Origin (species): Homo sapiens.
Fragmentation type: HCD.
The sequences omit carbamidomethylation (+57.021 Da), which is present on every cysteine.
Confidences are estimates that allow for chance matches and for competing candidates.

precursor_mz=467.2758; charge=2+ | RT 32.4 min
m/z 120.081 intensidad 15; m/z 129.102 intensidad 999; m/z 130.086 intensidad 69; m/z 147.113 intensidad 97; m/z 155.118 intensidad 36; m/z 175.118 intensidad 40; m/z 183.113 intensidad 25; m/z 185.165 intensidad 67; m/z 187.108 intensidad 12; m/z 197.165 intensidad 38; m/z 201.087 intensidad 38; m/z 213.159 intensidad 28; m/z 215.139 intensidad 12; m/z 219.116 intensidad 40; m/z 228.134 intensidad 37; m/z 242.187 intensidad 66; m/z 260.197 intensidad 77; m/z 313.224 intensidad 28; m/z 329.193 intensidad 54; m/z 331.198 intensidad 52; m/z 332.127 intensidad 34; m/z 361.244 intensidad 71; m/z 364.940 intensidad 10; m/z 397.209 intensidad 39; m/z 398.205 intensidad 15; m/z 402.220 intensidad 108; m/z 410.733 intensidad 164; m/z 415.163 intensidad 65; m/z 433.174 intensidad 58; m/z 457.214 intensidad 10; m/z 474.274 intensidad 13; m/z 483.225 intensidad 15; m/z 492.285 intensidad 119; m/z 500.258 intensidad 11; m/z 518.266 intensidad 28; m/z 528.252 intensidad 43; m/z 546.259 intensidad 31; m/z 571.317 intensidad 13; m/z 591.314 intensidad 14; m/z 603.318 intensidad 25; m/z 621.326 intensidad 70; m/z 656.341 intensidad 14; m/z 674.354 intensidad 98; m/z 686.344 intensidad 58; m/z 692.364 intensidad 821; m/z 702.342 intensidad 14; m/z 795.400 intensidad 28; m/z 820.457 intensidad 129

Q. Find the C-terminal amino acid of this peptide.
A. K, lysine.

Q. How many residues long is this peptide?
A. The peptide has 8 residues.

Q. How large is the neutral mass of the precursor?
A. 932.537 Da, the result of (m/z minus 1.00728) times 2.

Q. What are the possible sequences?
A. IKAEMTLK (confident, 99%)

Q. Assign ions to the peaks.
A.
- y1-H2O, 129.102
- y1-NH3, 130.086
- y1, 147.113
- internal-AE, 201.087
- internal-TL, 215.139
- b2, 242.187
- y2, 260.197
- b3, 313.224
- internal-AEM, 332.127
- y3, 361.244
- y7-NH3 2+, 402.220
- y7 2+, 410.733
- internal-AEMT, 433.174
- y4-H2O, 474.274
- y4, 492.285
- y5-H2O, 603.318
- y5, 621.326
- b6-H2O, 656.341
- b6, 674.354
- y6, 692.364
- y7, 820.457